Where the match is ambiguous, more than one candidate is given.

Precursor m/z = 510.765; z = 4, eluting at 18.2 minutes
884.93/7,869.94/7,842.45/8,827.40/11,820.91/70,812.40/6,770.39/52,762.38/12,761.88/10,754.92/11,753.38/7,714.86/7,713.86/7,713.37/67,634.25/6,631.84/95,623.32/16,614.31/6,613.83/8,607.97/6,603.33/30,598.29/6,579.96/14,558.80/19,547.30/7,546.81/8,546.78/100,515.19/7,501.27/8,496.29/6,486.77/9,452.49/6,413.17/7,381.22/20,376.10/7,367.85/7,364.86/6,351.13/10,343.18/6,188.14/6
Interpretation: AITNTNYGICLDSRRSKQ
Posterior probability: 90%
Modifications: none
Molecular formula: C84H142N28O29S
Calculated mass: 2039.0218 Da
Protein match: Colipase (Clps, Q9CQC2)
Protein positions: 96-113
Protein's organism: Mus musculus
Order taken from the database: A1-N4, C10-D12, S13-R14, R15-Q18
Annotation:
y9 3+	364.86
y6 2+	381.22
y8-NH3 2+	486.77
b5	501.27
y9 2+	546.78
b6-NH3	598.29
y10 2+	603.33
y11-NH3 2+	623.32
y11 2+	631.84
y12 2+	713.37
b14 2+	761.88
b14 2+ iso1	762.38
y13 2+	770.39
y14-NH3 2+	812.40
y14 2+	820.91

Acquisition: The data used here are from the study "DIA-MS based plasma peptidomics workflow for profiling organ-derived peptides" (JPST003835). The specimen is from Mus musculus. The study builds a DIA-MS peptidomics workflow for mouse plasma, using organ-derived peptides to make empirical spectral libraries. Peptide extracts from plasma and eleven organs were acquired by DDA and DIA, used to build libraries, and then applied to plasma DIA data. Sample conditions: material: plasma; extract: endogenous peptide extract. Keep in mind that nobody digested this sample with a protease before measuring it. MS/MS acquired on timsTOF HT.